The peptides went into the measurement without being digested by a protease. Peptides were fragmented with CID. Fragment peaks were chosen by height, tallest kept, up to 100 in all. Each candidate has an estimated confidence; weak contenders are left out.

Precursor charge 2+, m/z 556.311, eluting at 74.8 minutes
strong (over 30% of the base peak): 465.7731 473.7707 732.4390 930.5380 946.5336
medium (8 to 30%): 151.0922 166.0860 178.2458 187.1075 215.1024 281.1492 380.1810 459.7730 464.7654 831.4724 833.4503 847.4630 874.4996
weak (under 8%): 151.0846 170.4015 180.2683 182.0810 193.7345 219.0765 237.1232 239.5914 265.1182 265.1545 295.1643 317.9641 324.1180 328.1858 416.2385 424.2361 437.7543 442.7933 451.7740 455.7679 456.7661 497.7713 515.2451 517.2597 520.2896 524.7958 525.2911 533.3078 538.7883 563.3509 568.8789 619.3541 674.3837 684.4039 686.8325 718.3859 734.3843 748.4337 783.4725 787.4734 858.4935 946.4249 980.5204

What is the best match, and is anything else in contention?
YTVRVIDVF (very high)

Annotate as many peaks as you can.
166.0860 [y(1)], 187.1075 [internal DV-CO], 215.1024 [internal DV], 237.1232 [a(2)], 265.1182 [b(2)], 265.1545 [y(2)], 328.1858 [internal VID], 380.1810 [y(3)], 424.2361 [b(7)²⁺], 464.7654 [b(8)-H2O²⁺], 465.7731 [y(8)-H2O²⁺], 473.7707 [b(8)²⁺], 520.2896 [b(4)], 619.3541 [b(5)], 732.4390 [b(6)], 748.4337 [y(6)], 847.4630 [b(7)], 930.5380 [y(8)-H2O], 946.5336 [b(8)]

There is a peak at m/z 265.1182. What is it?
The identity of the m/z 265.1182 peak is b(2): the first 2 residues (YT), charge 1+.

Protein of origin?
26S proteasome non-ATPase regulatory subunit 14 (PSMD14, O00487), residues 65 to 73.